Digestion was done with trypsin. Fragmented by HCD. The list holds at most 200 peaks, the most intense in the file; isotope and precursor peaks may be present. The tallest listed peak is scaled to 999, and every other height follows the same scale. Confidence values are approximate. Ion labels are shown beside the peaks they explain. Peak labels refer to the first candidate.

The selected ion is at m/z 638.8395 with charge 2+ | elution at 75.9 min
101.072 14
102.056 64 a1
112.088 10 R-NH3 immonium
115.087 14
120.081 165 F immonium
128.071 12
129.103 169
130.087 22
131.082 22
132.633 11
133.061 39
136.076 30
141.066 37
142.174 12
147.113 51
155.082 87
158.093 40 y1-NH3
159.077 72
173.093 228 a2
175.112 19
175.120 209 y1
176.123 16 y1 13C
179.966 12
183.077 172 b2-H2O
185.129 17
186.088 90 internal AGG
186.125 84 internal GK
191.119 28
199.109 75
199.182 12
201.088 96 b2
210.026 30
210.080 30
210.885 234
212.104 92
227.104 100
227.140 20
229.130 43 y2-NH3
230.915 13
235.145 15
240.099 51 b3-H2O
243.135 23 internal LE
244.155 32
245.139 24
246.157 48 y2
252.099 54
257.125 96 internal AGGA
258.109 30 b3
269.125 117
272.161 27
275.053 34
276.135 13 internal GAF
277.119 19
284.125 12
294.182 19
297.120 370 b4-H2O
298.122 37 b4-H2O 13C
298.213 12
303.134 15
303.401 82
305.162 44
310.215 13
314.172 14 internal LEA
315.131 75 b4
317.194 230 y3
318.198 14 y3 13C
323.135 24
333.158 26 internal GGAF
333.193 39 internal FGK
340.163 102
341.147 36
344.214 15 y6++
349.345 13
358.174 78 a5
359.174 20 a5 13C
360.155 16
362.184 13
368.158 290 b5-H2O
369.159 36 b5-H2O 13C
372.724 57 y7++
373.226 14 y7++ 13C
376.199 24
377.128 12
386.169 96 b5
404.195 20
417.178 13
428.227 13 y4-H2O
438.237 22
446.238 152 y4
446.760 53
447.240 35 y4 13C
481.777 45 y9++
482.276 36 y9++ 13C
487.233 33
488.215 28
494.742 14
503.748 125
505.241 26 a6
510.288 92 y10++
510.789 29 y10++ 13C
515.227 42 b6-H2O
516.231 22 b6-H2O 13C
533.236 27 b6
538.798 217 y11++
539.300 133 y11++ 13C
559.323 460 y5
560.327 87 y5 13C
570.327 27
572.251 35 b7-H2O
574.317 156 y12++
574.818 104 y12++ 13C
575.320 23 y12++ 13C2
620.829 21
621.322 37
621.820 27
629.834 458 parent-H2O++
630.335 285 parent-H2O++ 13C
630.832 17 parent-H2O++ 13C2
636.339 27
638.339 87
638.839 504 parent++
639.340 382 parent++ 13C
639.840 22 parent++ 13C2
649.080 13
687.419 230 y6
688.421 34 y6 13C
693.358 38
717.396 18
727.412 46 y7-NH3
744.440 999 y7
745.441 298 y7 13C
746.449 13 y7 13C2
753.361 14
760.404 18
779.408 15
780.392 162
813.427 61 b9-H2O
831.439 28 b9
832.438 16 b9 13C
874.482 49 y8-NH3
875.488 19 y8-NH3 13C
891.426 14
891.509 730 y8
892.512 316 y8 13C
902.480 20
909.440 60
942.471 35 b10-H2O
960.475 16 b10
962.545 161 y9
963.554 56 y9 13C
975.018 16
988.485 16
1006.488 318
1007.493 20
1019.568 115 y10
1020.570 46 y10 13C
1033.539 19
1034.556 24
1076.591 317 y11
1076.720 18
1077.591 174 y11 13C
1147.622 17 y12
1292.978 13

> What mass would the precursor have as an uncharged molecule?
Mass (neutral) 1275.664 Da, computed as (m/z − 1.00728) × 2.

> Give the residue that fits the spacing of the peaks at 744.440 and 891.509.
It works out to 147.069, which fits phenylalanine (F) (residue mass 147.068).

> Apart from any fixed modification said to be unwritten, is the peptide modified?
The answer is no.

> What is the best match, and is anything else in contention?
1) EAGGAFGKLEAAR | 0.99

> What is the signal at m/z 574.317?
The m/z 574.317 peak is y12++, meaning the last 12 residues (AGGAFGKLEAAR), charge 2+.

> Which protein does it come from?
ATP synthase F1 subunit epsilon (CG13551, Q8SYU1), residues 45 to 57; it is shared, with other genes numbering 1.